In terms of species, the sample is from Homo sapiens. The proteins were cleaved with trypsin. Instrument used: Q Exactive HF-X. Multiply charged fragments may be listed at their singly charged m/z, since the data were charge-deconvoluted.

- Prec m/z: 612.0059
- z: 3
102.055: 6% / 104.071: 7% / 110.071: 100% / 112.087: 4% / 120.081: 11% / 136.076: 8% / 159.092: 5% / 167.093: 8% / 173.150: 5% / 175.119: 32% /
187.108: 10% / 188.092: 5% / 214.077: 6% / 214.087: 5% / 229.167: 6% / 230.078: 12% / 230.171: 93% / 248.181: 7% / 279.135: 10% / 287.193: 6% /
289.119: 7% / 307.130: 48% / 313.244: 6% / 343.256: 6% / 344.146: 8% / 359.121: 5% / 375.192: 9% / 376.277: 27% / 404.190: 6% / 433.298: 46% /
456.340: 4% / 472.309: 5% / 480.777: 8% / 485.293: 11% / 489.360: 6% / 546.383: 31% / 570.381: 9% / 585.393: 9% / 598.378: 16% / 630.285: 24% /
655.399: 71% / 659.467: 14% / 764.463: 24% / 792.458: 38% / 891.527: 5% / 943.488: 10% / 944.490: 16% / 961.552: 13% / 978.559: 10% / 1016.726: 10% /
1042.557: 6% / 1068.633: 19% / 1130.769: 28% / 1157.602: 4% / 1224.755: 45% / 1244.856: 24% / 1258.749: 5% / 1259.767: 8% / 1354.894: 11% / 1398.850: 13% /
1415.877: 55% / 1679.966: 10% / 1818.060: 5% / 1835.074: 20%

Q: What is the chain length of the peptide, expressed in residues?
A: Length: 15 residues.

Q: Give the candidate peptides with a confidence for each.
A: [TMT6plex]-GPTLGHVSLLPENDR
Probability: 99%
Next best: none found

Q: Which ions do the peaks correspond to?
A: 102.055 = immonium E | 110.071 = immonium H | 112.087 = immonium R-NH3 | 175.119 = y1 | 230.171 = whole tag | 287.193 = b1 | 307.130 = y5-NH3++ | 359.121 = int(END) | 404.190 = y3 | 480.777 = b8-H2O++ | 485.293 = b3 | 570.381 = a4 | 598.378 = b4 | 630.285 = y5 | 655.399 = b5 | 764.463 = a6 | 792.458 = b6 | 891.527 = b7 | 943.488 = y8 | 978.559 = b8 | 1042.557 = y9

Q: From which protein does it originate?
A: ATP-dependent zinc metalloprotease YME1L1 (YME1L1, Q96TA2), residues 625 to 639.